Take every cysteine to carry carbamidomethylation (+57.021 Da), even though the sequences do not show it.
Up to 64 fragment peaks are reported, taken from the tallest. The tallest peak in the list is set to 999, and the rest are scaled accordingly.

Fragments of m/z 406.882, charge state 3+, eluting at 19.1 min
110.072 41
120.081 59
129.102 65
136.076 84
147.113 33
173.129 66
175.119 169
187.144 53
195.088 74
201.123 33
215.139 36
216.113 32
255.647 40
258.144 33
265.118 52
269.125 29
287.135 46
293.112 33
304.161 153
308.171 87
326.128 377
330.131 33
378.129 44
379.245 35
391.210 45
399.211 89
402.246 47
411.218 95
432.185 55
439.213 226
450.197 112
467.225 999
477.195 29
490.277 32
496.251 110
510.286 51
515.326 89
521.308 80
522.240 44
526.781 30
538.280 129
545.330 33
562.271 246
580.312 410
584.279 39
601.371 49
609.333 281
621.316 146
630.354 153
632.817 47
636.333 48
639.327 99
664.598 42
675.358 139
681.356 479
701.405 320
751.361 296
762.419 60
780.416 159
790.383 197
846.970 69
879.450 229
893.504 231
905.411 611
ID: MGHLVTLYER
Chance of being right: 0.99
Runners-up: n/a
Mods: none | Formula: C54H87N15O15S | Calculated monoisotopic mass: 1217.6227 Da | Bond coverage: 7 of 9 | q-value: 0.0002 | Precursor neutral mass: 1217.624 Da | Stretches of unproven order: M1-H3
Peak annotations:
467.225: y(3)
681.356: y(5)
580.312: y(4)
326.128: b(3)
893.504: y(7)
439.213: b(4)
175.119: y(1)
304.161: y(2)
621.316: b(6)-H2O
538.280: b(5)
450.197: y(3)-NH3
639.327: b(6)
411.218: a(4)
308.171: int GHL
136.076: immonium Y
195.088: int GH
173.129: int VT-CO
762.419: y(6)-H2O
187.144: int TL-CO
265.118: int YE-CO
510.286: a(5)
287.135: y(2)-NH3
110.072: immonium H
215.139: int TL
201.123: int VT
293.112: int YE

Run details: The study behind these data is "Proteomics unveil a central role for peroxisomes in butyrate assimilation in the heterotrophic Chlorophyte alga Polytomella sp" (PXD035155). The sample originates from Polytomella sp. SAG 198.80. Sample details: strain: SAG 198.80; material: cells; medium: HBP medium with butyrate (1 gC/L); time: exponential growth phase. The protease used was trypsin. The experiment used Q Exactive HF as its mass spectrometer.